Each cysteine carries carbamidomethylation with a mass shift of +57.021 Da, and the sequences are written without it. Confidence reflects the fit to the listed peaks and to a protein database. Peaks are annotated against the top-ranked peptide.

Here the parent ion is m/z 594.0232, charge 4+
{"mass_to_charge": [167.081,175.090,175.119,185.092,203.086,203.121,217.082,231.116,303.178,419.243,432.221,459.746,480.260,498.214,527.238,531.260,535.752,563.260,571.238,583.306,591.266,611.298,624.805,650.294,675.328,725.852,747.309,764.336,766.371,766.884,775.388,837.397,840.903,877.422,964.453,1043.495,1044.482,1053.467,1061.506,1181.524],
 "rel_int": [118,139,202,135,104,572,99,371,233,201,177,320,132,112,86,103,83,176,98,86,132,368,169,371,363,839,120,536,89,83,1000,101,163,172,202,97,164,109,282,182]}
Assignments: y1 +R = 175.119; y2 +Q = 303.178; y3 +E = 432.221; y4 +M = 563.260; y5 +S = 650.294; y6 +N = 764.336; y7 +L = 877.422; y8 +S = 964.453; y9 +P = 1061.506; y9++ = 531.260; b2 +MA = 203.086; b5 +ASH = 498.214; b6 +L = 611.298; b8 +PE = 837.397; b10 +SE = 1053.467; b10++ = 527.238; b11 +Q = 1181.524; b11++ = 591.266; y6-NH3 = 747.309; y9-H2O = 1043.495; y9-NH3 = 1044.482; a2 = 175.090; a6 = 583.306; internal PS-H2O = 167.081; internal PS = 185.092; internal ES = 217.082; internal PESEQ = 571.238
Candidate sequences:
1. MAASHLPESEQMPSLNSMEQR [confident, 99%]
Modified residues: none
Chemical formula: C96H157N29O35S3
Theoretical neutral mass: 2372.0559 Da
Bond coverage: 15 of 20
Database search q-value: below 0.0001
Observed mass: 2372.064 Da
Order taken from the database: M1-A2, A3-H5, P7-E8, S9-E10

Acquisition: Proteins were cut into peptides with trypsin. Acquired with HCD fragmentation.